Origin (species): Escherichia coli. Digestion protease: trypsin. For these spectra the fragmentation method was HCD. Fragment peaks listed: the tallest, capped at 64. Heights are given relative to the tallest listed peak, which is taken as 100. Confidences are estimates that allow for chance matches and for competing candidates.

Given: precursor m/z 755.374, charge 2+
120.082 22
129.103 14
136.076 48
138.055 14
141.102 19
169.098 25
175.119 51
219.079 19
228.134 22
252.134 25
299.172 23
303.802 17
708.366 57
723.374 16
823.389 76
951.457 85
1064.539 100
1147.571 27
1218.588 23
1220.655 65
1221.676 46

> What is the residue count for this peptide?
The peptide has 12 residues.

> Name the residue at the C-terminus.
R, arginine.

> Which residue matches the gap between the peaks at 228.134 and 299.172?
Spacing 71.038 -> alanine (A), residue mass 71.037.

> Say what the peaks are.
  175.12 y1
  708.37 y5
  823.39 y6
  951.46 y7
  1064.54 y8
  228.13 b2
  299.17 b3
  1147.57 y9-CH4SO
  723.37 prec-CH4SO^2
  219.08 AM(ox) internal
  136.08 immonium Y

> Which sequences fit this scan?
  INAM(ox)LQDYELQR, very strong, 99%